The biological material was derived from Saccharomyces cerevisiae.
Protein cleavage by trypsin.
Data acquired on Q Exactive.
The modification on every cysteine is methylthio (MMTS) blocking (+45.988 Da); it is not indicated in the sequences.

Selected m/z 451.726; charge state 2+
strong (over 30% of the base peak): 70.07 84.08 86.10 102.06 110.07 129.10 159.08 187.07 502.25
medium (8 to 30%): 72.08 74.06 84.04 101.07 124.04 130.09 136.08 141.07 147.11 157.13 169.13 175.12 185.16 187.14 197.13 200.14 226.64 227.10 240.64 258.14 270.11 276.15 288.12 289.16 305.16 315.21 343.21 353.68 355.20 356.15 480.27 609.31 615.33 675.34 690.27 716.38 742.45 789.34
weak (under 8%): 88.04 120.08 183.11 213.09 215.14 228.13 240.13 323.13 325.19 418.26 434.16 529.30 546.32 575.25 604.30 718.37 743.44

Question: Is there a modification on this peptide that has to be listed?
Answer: Negative.

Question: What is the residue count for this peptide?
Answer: Its length is 8 residues.

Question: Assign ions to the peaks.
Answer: 147.11 y1+, 276.15 y2+, 502.25 y4+, 615.33 y5+, 716.38 y6+, 187.07 b2+, 288.12 b3+, 129.10 y1-H2O+, 130.09 y1-NH3+, 258.14 y2-H2O+, 270.11 b3-H2O+, 159.08 a2+, 187.14 internal-TL-CO, 197.13 internal-TL-H2O, 215.14 internal-TL, 227.10 internal-PE, 356.15 internal-PEE, 70.07 P immonium, 74.06 T immonium, 84.04 E-H2O immonium, 84.08 K-NH3 immonium, 86.10 L/I immonium, 102.06 E immonium

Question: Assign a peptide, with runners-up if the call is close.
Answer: {"GETLPEEK": "99%"}
Likely also present: RSVHEPVQTGLK (3+), giving 343.21 b3+, 418.26 y4+, 480.27 b4+, 546.32 y5+, 609.31 b5+, 742.45 y7+